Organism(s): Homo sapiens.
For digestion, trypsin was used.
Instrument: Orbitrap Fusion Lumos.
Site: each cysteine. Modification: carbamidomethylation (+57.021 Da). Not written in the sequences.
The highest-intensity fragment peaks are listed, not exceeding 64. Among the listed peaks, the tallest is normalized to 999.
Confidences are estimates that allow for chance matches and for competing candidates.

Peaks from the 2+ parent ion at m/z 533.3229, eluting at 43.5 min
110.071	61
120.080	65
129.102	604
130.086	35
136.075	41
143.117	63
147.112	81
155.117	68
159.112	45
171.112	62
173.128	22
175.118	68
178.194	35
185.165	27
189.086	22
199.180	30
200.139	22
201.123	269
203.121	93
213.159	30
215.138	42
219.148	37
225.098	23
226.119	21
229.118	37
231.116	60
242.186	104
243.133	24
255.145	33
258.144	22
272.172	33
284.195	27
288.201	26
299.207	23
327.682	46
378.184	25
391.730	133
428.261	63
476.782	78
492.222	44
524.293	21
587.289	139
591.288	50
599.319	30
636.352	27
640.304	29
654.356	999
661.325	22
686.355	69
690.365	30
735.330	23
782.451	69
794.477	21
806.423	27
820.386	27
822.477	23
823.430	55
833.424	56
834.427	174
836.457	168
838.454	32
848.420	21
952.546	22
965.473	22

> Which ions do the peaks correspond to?
175.118 (y(1)+ +R) | 272.172 (y(2)+ +P) | 428.261 (y(4)+ +GV) | 654.356 (y(6)+ +PE) | 327.682 (y(6)++) | 782.451 (y(7)+ +K) | 391.730 (y(7)++) | 476.782 (y(9)++ +GL) | 171.112 (b(2)+ +IG) | 284.195 (b(3)+ +L) | 794.477 (b(8)+) | 255.145 (y(2)-NH3+) | 636.352 (y(6)-H2O+) | 143.117 (a(2)+) | 299.207 (internal-GLK)

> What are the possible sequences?
1. IGLKPEGVPR, 0.99

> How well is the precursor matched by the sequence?
m/z calculated: 533.3244. Resulting error: -2.8 ppm.

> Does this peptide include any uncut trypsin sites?
None present.